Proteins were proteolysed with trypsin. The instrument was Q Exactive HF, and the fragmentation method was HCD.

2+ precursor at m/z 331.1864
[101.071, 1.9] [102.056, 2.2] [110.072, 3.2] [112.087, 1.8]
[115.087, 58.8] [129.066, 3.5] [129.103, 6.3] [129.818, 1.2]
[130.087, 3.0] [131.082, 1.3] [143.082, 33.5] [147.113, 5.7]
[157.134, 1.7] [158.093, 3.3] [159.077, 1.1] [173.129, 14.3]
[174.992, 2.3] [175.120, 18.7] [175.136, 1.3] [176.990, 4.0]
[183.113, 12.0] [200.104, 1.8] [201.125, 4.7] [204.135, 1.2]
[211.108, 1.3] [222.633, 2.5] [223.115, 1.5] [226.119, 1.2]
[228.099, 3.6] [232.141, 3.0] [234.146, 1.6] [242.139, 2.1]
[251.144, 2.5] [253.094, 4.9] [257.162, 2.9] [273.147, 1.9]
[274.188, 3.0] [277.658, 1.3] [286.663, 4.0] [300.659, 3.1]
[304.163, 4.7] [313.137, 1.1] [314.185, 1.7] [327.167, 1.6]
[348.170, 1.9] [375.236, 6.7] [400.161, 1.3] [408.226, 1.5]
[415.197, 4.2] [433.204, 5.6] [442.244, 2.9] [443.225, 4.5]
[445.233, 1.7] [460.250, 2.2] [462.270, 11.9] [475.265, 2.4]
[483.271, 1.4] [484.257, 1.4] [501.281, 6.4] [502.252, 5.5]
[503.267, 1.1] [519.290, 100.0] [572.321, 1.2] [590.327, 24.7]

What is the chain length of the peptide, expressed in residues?
Residues: 7.

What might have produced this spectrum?
AAGSTVR
Probability correct: 98%

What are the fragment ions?
175.120 is y1, 274.188 is y2, 375.236 is y3, 462.270 is y4, 519.290 is y5, 590.327 is y6, 143.082 is b2, 200.104 is b3, 158.093 is y1-NH3, 257.162 is y2-NH3, 222.633 is y4-H2O^2, 501.281 is y5-H2O, 251.144 is y5-H2O^2, 572.321 is y6-H2O, 286.663 is y6-H2O^2, 115.087 is a2, 101.071 is int(AG-CO), 129.066 is int(AG), 173.129 is int(TV-CO), 183.113 is int(TV-H2O), 201.125 is int(TV), 112.087 is immonium R-NH3

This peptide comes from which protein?
Protein transport protein Sec61 subunit beta (SEC61B, P60468), residues 26 to 32.

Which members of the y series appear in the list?
y1, y2, y3, y4, y5 and y6.

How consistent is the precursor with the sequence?
The theoretical m/z is 331.1850, which gives an error of +4.2 ppm.

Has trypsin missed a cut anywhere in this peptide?
No, none.